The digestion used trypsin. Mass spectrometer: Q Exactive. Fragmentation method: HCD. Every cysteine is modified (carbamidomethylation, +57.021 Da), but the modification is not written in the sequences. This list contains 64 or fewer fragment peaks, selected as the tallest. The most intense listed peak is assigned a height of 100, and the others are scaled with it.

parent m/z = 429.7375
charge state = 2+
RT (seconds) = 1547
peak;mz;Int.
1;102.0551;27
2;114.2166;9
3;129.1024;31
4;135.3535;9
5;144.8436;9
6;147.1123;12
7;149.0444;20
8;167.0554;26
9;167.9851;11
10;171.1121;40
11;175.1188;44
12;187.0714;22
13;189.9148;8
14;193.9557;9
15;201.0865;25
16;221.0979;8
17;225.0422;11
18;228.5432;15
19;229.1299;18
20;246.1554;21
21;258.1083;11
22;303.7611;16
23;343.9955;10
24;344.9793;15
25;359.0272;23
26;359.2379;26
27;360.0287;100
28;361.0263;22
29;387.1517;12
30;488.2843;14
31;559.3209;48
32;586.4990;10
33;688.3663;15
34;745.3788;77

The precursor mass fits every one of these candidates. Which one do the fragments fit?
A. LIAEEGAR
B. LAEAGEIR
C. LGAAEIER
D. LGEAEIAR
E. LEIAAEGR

D, LGEAEIAR.

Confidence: firm, 99%
Fragment assignments:
ion	m/z
imm(E)	102.06
b2	171.11
y1	175.12
y2-NH3	229.13
y2	246.16
internal-GEA	258.11
y3	359.24
internal-GEAE	387.15
y4	488.28
y5	559.32
y6	688.37
y7	745.38